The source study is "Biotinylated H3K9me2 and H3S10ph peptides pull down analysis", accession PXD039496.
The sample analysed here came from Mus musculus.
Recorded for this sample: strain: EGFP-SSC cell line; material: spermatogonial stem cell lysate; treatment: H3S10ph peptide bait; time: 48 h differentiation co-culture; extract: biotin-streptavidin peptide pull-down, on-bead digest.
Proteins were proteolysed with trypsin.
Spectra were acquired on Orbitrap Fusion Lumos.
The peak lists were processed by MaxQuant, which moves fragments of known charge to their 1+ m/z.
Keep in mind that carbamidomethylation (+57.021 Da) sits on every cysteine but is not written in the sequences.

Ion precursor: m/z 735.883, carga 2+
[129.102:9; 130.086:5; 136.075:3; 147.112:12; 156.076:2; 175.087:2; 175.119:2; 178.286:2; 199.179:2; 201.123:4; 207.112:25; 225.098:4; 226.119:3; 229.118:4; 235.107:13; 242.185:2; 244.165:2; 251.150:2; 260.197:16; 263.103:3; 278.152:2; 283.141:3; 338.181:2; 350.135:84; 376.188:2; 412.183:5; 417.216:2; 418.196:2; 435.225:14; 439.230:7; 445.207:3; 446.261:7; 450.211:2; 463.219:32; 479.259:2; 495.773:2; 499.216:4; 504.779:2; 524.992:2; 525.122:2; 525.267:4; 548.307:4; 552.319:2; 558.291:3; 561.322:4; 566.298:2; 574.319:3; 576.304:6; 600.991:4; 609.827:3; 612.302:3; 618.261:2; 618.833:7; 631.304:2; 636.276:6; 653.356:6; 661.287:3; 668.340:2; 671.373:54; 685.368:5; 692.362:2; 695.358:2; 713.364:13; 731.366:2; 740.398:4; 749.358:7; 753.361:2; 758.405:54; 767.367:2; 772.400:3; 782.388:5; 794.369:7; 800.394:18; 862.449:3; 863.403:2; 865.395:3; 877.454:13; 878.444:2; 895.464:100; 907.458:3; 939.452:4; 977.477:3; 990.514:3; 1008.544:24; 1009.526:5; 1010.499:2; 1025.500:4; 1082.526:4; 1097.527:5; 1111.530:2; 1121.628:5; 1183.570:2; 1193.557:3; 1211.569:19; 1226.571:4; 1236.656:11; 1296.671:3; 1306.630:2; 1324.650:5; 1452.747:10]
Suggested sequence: SFDLIHSPQGELK
Chance of being right: 99%
Formula: C66H103N17O21; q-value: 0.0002; Protein: WD repeat-containing protein 3 (Wdr3, Q8BHB4); Location: 366-378
Identified fragments:
895.464  y8+
350.135  b3+
758.405  y7+
671.373  y6+
463.219  b4+
207.112  a2+
1008.544  y9+
1211.569  b11+
800.394  b7+
260.197  y2+
435.225  a4+
235.107  b2+
713.364  b6+
877.454  y8-H2O+
147.112  y1+
1236.656  y11+
129.102  y1-H2O+
446.261  y4+
439.230  y8-H2O++
618.833  y11++
576.304  b5+
653.356  y6-H2O+
130.086  y1-NH3+
685.368  a6+
1324.650  b12+
782.388  b7-H2O+
1121.628  y10+
412.183  internal-PQGE
229.118  internal-DL
548.307  a5+
225.098  internal-HS
740.398  y7-H2O+
525.267  internal-PQGEL
561.322  y10++
1082.526  b10+
1025.500  b9+
201.123  internal-DL-CO
1193.557  b11-H2O+
445.207  b4-H2O+
263.103  internal-FD
772.400  a7+
574.319  y5+
226.119  internal-PQ
558.291  b5-H2O+
283.141  internal-PQG
609.827  y11-H2O++
695.358  b6-H2O+
692.362  y12++
376.188  internal-FDL
1183.570  a11+
504.779  y9++
552.319  y10-H2O++
251.150  internal-IH
479.259  internal-DLIH
878.444  y8-NH3+
495.773  y9-H2O++
242.185  y2-H2O+
338.181  internal-IHS
450.211  internal-HSPQ
1306.630  b12-H2O+